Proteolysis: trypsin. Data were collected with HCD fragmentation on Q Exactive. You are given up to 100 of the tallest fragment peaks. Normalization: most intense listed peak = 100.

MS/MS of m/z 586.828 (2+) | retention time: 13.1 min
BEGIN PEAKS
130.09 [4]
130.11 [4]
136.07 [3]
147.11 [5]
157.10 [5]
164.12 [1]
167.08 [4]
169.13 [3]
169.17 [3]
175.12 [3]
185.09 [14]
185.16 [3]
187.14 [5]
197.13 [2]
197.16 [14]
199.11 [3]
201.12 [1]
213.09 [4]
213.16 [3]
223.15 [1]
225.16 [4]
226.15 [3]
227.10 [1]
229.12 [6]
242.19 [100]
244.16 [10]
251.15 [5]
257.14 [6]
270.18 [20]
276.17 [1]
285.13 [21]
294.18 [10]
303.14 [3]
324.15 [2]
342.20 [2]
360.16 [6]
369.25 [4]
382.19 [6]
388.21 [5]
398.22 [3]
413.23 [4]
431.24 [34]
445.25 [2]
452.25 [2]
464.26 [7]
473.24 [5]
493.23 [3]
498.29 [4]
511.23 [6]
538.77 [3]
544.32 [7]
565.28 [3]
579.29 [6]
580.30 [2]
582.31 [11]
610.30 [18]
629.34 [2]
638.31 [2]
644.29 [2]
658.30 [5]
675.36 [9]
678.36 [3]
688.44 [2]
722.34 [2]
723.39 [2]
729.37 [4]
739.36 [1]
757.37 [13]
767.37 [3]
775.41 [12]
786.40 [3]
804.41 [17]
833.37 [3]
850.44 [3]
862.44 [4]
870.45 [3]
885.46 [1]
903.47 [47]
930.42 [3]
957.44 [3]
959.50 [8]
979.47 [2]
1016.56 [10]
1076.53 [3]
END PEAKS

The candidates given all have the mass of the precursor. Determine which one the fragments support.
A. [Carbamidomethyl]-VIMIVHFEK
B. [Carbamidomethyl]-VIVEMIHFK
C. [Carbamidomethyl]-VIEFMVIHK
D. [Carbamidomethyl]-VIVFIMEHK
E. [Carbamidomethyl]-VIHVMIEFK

B fits best.

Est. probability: 85%
Assigned peaks:
m/z 242.19: a2
m/z 903.47: y7
m/z 431.24: y3
m/z 285.13: int HF
m/z 270.18: b2
m/z 804.41: y6
m/z 1016.56: y8
m/z 294.18: y2
m/z 675.36: y5
m/z 544.32: y4
m/z 360.16: int VEM
m/z 229.12: int VE
m/z 257.14: int HF-CO
m/z 382.19: int MIH
m/z 511.23: int EMIH
m/z 147.11: y1
m/z 157.10: b1
m/z 473.24: int IVEM
m/z 251.15: int IH
m/z 130.09: y1-NH3
m/z 413.23: y3-H2O
m/z 369.25: b3
m/z 498.29: b4
m/z 398.22: int IHF
m/z 185.16: int IV-CO
m/z 786.40: y6-H2O
m/z 213.16: int IV
m/z 342.20: int IVE
m/z 629.34: b5
m/z 885.46: y7-H2O
m/z 223.15: int IH-CO
m/z 276.17: y2-H2O
m/z 201.12: int VE-CO